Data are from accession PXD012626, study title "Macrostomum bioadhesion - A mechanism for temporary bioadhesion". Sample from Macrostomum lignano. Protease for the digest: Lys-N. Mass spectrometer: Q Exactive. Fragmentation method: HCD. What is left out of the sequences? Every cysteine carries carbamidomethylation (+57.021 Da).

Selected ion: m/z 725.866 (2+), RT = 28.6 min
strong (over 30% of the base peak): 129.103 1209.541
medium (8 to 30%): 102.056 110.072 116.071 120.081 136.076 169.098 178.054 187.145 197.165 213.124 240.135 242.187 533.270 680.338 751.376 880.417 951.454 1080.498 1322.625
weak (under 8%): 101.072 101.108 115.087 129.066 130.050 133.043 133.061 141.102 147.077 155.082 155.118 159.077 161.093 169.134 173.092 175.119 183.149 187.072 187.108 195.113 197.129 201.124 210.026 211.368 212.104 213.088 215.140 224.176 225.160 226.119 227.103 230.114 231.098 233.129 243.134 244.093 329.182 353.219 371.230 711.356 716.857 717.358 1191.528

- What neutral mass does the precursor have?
  Mass (neutral) 1449.717 Da, computed as (m/z − 1.00728) × 2.

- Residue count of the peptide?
  13 residues.

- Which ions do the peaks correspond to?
  101.108 a1 | 102.056 immonium E | 120.081 immonium F | 187.072 y2-18 | 224.176 b2-18 | 225.160 b2-17 | 242.187 b2 | 353.219 b3-18 | 371.230 b3 | 533.270 y5 | 680.338 y6 | 716.857 precursor-18^2 | 717.358 precursor-18^2 isotope | 751.376 y7 | 880.417 y8 | 951.454 y9 | 1080.498 y10 | 1191.528 y11-18 | 1209.541 y11 | 1322.625 y12

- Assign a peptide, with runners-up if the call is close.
  KLEEAEAFATREG
Confidence: 99%

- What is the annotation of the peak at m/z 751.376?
  The peak at m/z 751.376 is y7: the last 7 residues (AFATREG), charge 1+.

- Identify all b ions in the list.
  b2 and b3.